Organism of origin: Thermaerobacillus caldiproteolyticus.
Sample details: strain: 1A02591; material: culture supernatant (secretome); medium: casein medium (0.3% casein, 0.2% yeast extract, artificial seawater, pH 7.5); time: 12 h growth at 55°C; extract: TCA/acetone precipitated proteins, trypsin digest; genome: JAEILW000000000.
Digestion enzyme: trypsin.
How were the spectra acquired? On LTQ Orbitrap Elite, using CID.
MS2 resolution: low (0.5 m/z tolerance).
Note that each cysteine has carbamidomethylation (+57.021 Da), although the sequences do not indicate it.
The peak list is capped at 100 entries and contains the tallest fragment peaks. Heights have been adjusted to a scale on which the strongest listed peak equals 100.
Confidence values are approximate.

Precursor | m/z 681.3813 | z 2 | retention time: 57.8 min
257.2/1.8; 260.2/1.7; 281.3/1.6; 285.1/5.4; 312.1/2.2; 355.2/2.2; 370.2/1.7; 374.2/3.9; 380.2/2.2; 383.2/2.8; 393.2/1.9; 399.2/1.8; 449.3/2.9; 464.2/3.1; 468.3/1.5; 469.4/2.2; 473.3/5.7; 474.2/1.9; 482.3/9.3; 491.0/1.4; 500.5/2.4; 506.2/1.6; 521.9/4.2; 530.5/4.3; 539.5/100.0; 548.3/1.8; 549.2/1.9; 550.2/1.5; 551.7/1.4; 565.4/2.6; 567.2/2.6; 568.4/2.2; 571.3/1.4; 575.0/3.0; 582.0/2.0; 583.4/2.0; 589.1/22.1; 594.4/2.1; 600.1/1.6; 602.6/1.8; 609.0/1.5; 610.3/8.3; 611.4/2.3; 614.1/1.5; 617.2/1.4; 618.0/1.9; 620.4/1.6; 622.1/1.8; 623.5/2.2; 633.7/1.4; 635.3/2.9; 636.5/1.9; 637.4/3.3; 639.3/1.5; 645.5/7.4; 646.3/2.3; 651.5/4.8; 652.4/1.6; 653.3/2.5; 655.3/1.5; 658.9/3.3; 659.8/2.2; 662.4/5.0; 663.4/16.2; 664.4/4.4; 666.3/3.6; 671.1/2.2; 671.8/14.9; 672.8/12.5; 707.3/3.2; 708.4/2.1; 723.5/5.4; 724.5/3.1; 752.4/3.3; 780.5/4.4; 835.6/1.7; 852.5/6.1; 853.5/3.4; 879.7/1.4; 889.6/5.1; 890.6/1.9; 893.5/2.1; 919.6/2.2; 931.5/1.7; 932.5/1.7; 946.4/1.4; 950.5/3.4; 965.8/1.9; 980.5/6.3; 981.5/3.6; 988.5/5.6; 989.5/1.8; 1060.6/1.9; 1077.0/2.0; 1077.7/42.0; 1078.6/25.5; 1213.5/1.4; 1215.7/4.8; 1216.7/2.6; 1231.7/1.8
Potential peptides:
  ANVPQELHVNIK (0.99)
Modifications: none
Elemental formula: C60H100N18O18
Calculated mass: 1360.7463 Da
Share of listed intensity explained: 56%
Bond coverage: 9 of 11
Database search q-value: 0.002
Protein: Oligopeptide transport system substrate-binding protein (HNR31_001697, A0A7W0BXU7)
Organism: Thermaerobacillus caldiproteolyticus
Measured neutral mass: 1360.748 Da
Residues whose order the peaks leave open: A1-N2, N10-I11
Fragment assignments: 285.1 = b3 | 374.2 = y3 | 473.3 = y4 | 474.2 = y4 M+1 | 482.3 = a5 | 539.5 = y9(2+) | 589.1 = y10(2+) | 610.3 = y5 | 723.5 = y6 | 724.5 = y6 M+1 | 752.4 = b7 | 852.5 = y7 | 853.5 = y7 M+1 | 889.6 = b8 | 890.6 = b8 M+1 | 980.5 = y8 | 981.5 = y8 M+1 | 988.5 = b9 | 989.5 = b9 M+1 | 1077.7 = y9 | 1078.6 = y9 M+1 | 1215.7 = b11 | 1216.7 = b11 M+1